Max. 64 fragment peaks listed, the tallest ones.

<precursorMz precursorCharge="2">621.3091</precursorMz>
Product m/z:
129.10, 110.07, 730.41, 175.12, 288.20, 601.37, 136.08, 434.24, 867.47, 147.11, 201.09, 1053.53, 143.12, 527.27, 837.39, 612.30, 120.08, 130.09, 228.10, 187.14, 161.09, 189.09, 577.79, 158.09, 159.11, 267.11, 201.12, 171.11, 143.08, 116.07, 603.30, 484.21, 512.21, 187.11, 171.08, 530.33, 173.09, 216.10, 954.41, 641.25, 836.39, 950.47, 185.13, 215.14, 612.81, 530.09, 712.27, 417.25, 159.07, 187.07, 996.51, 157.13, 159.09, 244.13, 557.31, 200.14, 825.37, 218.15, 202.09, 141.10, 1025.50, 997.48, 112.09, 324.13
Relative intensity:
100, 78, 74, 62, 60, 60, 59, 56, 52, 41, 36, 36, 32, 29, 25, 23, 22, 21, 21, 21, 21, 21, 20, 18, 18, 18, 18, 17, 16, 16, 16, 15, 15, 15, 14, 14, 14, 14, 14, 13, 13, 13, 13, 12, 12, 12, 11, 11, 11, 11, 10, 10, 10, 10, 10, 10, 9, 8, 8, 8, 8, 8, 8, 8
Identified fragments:
m/z 110.07: imm(H)
m/z 730.41: y6
m/z 175.12: y1
m/z 288.20: y2
m/z 601.37: y5
m/z 434.24: y7^2
m/z 867.47: y7
m/z 201.09: internal EA
m/z 1053.53: y9
m/z 527.27: y9^2
m/z 612.30: prec-H2O^2
m/z 228.10: b3-H2O
m/z 161.09: a2
m/z 189.09: b2
m/z 577.79: y10^2
m/z 158.09: y1-NH3
m/z 267.11: internal EH
m/z 484.21: a5
m/z 512.21: b5
m/z 171.08: b2-H2O
m/z 530.33: y4
m/z 173.09: internal EA-CO
m/z 954.41: b9
m/z 641.25: b6
m/z 185.13: internal AL
m/z 417.25: y3
m/z 159.07: internal TG
m/z 187.07: internal GE
m/z 996.51: y8
m/z 157.13: internal AL-CO
m/z 825.37: b8
m/z 112.09: imm(R-NH3)
Leading candidate: STGEHEALELR (99%)
Mods: none
Matched intensity: 59%
Peptide ends: one end was not made by the enzyme

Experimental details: Sample details: organism: human gut metagenome; material: feces (ex vivo cultured gut microbiota). Digest: trypsin. The instrument was Orbitrap Exploris 480, and the fragmentation method was HCD.